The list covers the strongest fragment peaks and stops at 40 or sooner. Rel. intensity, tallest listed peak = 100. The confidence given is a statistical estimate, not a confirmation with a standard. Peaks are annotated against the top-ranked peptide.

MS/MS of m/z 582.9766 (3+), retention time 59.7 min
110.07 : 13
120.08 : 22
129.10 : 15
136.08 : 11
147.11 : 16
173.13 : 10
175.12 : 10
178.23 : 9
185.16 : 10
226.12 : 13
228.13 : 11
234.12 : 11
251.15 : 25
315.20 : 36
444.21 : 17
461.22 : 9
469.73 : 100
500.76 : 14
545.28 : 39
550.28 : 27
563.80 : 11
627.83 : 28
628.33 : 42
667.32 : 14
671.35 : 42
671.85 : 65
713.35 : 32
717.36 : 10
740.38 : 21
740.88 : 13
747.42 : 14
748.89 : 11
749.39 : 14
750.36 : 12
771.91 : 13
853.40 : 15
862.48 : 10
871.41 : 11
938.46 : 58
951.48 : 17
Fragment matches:
ion	m/z
y13^3	545.28
y3	315.20
b2	251.15
imm F	120.08
y12-NH3^2	740.38
b7^2	444.21
y1	147.11
y1-H2O	129.10
y12^2+i	749.39
b10^2	667.32
y6	747.42
b8^2	500.76
imm H	110.07
b6	750.36
y12^2	748.89
y9^2	563.80
Peptide matches:
* IHQQNEHLWFVPAK, 0.99
PTMs: none | Chemical formula: C82H119N23O20 | Calculated monoisotopic mass: 1745.9002 Da | Cleavages seen: 9 of 13 | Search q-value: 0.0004

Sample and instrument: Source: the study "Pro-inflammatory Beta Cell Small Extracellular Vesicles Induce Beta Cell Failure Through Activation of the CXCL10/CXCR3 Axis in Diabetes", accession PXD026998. Taxonomy: Mus musculus. Sample conditions: strain: MIN6; material: small extracellular vesicles from beta cells. Cleaved with trypsin. Instrument = Orbitrap Fusion Lumos; fragmentation = HCD.